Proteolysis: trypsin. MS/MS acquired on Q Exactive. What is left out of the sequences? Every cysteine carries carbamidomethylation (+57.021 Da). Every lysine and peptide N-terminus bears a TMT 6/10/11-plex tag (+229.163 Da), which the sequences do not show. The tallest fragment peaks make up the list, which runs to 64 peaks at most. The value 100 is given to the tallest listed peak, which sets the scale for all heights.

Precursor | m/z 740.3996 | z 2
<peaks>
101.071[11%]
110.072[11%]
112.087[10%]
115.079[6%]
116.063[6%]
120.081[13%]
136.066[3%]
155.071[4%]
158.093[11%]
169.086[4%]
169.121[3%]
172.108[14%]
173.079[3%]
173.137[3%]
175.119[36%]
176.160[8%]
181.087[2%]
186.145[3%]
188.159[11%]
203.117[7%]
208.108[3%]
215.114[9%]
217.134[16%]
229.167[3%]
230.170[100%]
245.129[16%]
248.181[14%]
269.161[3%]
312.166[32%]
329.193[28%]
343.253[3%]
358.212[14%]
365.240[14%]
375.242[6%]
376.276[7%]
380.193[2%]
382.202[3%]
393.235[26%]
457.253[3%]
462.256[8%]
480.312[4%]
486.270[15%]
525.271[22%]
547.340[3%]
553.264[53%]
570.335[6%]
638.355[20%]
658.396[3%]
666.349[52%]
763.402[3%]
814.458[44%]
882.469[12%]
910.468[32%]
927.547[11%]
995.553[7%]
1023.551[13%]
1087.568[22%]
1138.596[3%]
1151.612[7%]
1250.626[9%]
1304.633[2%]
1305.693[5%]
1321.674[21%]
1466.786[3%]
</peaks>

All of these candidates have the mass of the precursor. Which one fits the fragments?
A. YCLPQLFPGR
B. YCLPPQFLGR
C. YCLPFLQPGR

Option C. How many b and y ions match? 11 for A, 9 for B and 15 for C.

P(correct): 0.99
Fragment matches:
y1: 175.119
y3: 329.193
y4: 457.253
y5: 570.335
y7: 814.458
y8: 927.547
y9: 1087.568
b1: 393.235
b2: 553.264
b3: 666.349
b4: 763.402
b5: 910.468
b6: 1023.551
b7: 1151.612
b9: 1305.693
y1-NH3: 158.093
y2-NH3: 215.114
y3-NH3: 312.166
a1: 365.240
a2: 525.271
a3: 638.355
a5: 882.469
a6: 995.553
int(PF-CO): 217.134
int(PF): 245.129
int(LPF): 358.212
int(PFLQ): 486.270
imm. Q: 101.071
imm. R-NH3: 112.087
imm. F: 120.081
tag ion: 230.170